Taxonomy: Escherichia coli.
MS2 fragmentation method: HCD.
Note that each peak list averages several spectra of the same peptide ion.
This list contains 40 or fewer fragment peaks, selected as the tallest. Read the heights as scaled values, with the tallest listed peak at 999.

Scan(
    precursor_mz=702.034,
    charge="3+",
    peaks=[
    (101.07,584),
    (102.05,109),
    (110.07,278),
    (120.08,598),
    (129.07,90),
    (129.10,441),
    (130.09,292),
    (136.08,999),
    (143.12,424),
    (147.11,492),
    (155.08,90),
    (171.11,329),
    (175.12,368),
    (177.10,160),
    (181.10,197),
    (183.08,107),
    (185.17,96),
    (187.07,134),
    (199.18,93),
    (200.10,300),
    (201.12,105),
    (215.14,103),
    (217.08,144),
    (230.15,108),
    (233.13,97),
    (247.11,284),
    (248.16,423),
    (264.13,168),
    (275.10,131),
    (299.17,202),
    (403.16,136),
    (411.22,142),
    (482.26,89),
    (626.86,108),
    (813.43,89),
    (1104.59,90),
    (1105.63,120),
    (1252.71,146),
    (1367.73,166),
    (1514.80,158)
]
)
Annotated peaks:
147.11	y1+ +K
248.16	y2+ +T
411.22	y3+ +Y
482.26	y4+ +A
1105.63	y10+
1252.71	y11+ +F
626.86	y11++
1367.73	y12+ +D
1514.80	y13+ +F
171.11	b2+ +VA
299.17	b3+ +Q
129.10	y1-H2O+
130.09	y1-NH3+
230.15	y2-H2O+
813.43	y14-NH3++
143.12	a2+
200.10	int AQ
201.12	int SI
101.07	imm(Q)
120.08	imm(F)
136.08	imm(Y)
Leading candidate: VAQYQFDFGLRPSIAYTK
How sure: firm, 99%
Calculated monoisotopic mass: 2103.0789 Da | Explained intensity: 69% | Backbone bonds with an ion: 10 of 17 | From protein: Outer membrane porin F (ompF, P02931) | Organism: Escherichia coli